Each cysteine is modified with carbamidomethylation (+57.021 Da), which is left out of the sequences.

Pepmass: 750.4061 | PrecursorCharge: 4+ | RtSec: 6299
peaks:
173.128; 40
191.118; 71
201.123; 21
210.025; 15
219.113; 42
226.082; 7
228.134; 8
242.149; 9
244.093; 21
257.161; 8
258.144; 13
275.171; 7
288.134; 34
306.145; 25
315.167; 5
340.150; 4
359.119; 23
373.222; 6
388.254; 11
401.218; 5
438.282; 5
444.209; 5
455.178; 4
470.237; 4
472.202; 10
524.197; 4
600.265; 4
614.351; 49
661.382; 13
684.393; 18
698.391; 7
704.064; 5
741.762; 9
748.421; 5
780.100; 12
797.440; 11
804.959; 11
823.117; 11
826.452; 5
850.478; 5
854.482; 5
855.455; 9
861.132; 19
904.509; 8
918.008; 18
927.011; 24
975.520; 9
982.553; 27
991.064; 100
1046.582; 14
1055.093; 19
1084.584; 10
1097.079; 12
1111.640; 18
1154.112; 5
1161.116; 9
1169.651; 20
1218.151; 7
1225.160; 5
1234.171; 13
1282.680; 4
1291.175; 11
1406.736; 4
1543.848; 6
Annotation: 173.128 [internal-SL-CO] | 191.118 [a2] | 201.123 [internal-SL] | 219.113 [b2] | 226.082 [internal-NE-H2O] | 228.134 [internal-LN] | 242.149 [internal-LQ] | 244.093 [internal-NE] | 257.161 [y2-H2O] | 258.144 [y2-NH3] | 275.171 [y2] | 288.134 [b3-H2O] | 306.145 [b3] | 315.167 [internal-SLN] | 359.119 [internal-NED] | 388.254 [y3] | 401.218 [b4-H2O] | 438.282 [internal-PALR] | 444.209 [internal-SLNE] | 472.202 [internal-LNED] | 614.351 [y5] | 850.478 [y14++] | 975.520 [b18-NH3++] | 982.553 [y17-NH3++] | 991.064 [y17++] | 1046.582 [y18-NH3++] | 1055.093 [y18++] | 1111.640 [y19++] | 1225.160 [y21-NH3++] | 1543.848 [y13]
Candidate: AFSLNEDLQPALRPVTLTFRDPELQK - 90%
Modified residues: none; Formula: C135H216N36O41; Explained intensity: 65%; Bond coverage: 10 of 25; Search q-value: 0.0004; Organism: Salmo salar; Neutral mass: 2997.595 Da; Order not fixed by the main ion series: A1-F2, L4-D7, P10-L12, P14-D21, P22-E23, Q25-K26

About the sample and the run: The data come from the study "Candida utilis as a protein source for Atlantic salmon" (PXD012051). The sample was obtained from Salmo salar. Sample conditions: material: blood plasma. Proteolysis was carried out with trypsin. Acquisition instrument: Q Exactive.